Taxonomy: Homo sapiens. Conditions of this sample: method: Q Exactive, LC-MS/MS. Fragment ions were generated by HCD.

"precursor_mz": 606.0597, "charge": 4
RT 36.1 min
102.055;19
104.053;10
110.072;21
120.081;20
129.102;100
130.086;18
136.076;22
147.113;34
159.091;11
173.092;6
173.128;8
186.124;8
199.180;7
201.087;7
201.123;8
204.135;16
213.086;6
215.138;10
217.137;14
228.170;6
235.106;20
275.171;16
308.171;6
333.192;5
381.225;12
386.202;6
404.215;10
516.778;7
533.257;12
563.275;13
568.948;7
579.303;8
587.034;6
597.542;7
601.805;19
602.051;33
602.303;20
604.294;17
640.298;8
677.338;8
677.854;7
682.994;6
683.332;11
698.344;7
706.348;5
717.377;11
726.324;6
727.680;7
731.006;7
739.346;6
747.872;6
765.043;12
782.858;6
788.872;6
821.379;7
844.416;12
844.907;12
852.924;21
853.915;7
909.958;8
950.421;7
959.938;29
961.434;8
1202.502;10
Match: KFVKPGAENSRDYPDLAEEAGK
Probability correct: 99%
Mods: none
Calculated monoisotopic mass: 2420.1972 Da
Cleavages seen: 11 of 21
Protein: Sterol carrier protein 2 (SCP2, P22307)
Order not shown by the fragments: F2-V3, P5-E8, N9-D15
Ions assigned:
- 147.113: y1 +K
- 204.135: y2 +G
- 275.171: y3 +A
- 404.215: y4 +E
- 533.257: y5 +E
- 604.294: y6 +A
- 717.377: y7 +L
- 782.858: y14++
- 959.938: y18++
- 640.298: y18+++
- 682.994: y19+++ +K
- 765.043: y21+++ +FV
- 852.924: b15++
- 568.948: b15+++
- 129.102: y1-H2O
- 130.086: y1-NH3
- 186.124: y2-H2O
- 386.202: y4-H2O
- 844.416: b15-NH3++
- 601.805: prec-NH3++++
- 102.055: immonium E
- 120.081: immonium F
- 136.076: immonium Y
- 602.051: prec-NH3++++ isotope
- 602.303: prec-NH3++++ 2nd isotope
- 683.332: y19+++ isotope